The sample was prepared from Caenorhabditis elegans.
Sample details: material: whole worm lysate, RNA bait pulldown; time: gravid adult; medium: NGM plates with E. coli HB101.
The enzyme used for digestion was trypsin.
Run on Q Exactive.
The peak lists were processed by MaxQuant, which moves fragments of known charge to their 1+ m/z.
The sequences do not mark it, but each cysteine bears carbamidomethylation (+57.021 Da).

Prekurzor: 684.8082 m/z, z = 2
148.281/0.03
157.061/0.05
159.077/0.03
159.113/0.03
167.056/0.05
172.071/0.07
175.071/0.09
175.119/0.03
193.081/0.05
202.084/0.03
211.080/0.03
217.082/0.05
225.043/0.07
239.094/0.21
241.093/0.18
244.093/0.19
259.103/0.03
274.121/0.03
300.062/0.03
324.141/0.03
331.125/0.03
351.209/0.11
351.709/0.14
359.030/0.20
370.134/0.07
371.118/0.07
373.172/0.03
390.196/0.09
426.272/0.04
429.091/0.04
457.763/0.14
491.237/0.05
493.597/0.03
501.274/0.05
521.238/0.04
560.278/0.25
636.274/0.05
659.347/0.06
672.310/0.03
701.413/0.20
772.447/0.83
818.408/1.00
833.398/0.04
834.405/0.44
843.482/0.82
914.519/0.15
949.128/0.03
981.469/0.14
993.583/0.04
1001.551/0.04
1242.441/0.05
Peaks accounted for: {"818.408": "y_7", "241.093": "b_3-18", "981.469": "y_8", "390.196": "y_3", "172.071": "b_2", "371.118": "b_4-17", "370.134": "b_4-18", "491.237": "y_8^2", "521.238": "y_4", "331.125": "NSE internal", "373.172": "y_3-17", "259.103": "b_3"}
Peptide: GNSEYPSIMNEK (firm, 99%)
Error: -0.6 ppm
Explained intensity: 27%
From protein: Malonyl-CoA decarboxylase, mitochondrial (mlcd-1, Q20048)
Protein positions: 302-313
Organism: Caenorhabditis elegans
Observed mass: 1367.602 Da
Residues the ladder does not order: G1-N2, P6-I8, N10-K12